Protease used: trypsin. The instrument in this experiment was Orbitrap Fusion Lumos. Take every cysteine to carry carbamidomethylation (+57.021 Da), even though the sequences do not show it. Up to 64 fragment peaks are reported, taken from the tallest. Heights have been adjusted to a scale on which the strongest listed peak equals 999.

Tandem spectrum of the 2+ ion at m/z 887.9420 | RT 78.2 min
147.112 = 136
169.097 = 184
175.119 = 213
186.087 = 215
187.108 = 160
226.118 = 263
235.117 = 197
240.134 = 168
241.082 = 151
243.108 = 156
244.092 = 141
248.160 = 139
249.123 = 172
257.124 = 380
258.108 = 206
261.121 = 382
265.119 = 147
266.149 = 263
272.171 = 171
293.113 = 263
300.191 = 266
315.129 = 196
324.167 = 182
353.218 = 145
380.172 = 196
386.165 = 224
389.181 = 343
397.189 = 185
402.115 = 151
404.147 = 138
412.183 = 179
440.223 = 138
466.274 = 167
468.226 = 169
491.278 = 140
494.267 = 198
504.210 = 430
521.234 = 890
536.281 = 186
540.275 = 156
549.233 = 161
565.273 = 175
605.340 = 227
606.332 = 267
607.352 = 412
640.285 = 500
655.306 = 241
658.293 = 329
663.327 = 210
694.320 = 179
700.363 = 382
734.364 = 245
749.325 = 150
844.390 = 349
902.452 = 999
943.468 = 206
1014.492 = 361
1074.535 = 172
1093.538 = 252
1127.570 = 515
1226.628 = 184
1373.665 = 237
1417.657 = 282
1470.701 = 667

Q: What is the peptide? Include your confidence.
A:
- AGQEYVLAVSVHPYQN, 99%

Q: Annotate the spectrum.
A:
  261.121 y2
  521.234 y4
  658.293 y5
  844.390 y7
  943.468 y8
  1014.492 y9
  1127.570 y10
  257.124 b3
  386.165 b4
  549.233 b5
  243.108 y2-H2O
  244.092 y2-NH3
  504.210 y4-NH3
  315.129 internal GQE
  324.167 internal SVH
  389.181 internal PYQ

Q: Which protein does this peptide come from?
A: Hemocyanin C-terminal domain-containing protein (g.21748, A0A1B6F5E8, Cuerna arida), residues 197 to 212.

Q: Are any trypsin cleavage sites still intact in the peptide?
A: None present.

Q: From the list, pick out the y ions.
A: y2, y4, y5, y7, y8, y9 and y10.

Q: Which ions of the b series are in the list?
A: b3, b4 and b5.